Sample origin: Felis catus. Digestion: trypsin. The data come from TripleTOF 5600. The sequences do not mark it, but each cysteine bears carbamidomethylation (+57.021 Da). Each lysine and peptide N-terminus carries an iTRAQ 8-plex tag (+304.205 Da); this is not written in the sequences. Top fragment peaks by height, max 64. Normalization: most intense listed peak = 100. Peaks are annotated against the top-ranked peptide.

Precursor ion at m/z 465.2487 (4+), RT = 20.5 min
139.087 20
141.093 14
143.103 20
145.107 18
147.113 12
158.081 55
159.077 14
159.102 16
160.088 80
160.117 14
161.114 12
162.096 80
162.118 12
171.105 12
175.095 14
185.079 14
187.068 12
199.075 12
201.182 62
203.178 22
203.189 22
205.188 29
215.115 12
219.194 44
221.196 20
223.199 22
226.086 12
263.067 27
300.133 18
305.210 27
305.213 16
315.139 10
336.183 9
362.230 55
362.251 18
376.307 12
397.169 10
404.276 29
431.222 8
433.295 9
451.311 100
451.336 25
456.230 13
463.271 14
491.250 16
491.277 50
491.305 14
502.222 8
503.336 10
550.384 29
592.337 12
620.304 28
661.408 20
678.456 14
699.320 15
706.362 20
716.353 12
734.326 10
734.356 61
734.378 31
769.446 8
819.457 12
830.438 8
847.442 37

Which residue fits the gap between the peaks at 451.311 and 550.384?
Peak-to-peak difference 99.073; matches valine (V), residue mass 99.068.

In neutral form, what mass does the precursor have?
The expression (m/z − 1.00728) × 4 evaluates to 1856.966 Da.

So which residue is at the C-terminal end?
Lysine (K).

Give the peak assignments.
mz,ion
451.31,y1
550.38,y2
678.46,y3
362.23,b1
491.28,b2
620.30,b3
734.36,b4
847.44,b5
661.41,y3-NH3
716.35,b4-H2O
463.27,a2
706.36,a4
305.21,tag ion

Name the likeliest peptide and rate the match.
1. GEENLM(ox)DAQVK (prob. 0.99)

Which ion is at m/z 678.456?
Ion y3 is the peak at m/z 678.456: the last 3 residues (QVK), charge 1+.

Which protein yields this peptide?
T-complex protein 1 subunit theta (CCT8, A0ABI7Y1X6), residues 271 to 281.

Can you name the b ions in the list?
b1, b2, b3, b4 and b5.

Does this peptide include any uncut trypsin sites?
The peptide contains none.